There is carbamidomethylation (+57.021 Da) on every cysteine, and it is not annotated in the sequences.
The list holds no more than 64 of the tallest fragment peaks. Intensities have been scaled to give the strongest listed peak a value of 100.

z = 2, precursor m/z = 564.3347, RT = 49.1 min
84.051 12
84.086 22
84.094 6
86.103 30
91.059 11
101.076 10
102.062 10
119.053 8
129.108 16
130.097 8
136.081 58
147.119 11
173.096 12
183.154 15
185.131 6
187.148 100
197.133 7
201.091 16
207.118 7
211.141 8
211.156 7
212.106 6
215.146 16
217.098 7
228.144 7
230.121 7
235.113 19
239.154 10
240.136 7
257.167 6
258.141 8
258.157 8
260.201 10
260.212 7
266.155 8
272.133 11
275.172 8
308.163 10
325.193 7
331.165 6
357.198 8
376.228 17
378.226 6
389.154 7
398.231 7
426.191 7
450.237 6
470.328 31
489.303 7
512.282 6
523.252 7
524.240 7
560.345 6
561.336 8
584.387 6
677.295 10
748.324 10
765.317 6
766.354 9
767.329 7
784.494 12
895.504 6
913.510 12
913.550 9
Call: TIESLNPILK, very high, 99%
Modifications: none | Calculated mass: 1126.6598 Da | Matched intensity: 28% | Bond coverage: 6 of 9 | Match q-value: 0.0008 | Precursor neutral mass: 1126.655 Da
Fragment ions: 147.12 y(1) +K, 260.20 y(2) +L, 470.33 y(4) +PI, 584.39 y(5) +N, 784.49 y(7) +SL, 913.55 y(8) +E, 215.15 b(2) +TI, 895.50 y(8)-H2O, 197.13 b(2)-H2O, 187.15 a(2), 325.19 int LNP

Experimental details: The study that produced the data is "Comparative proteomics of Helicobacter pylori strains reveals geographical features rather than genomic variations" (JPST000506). Digestion of the proteins employed trypsin.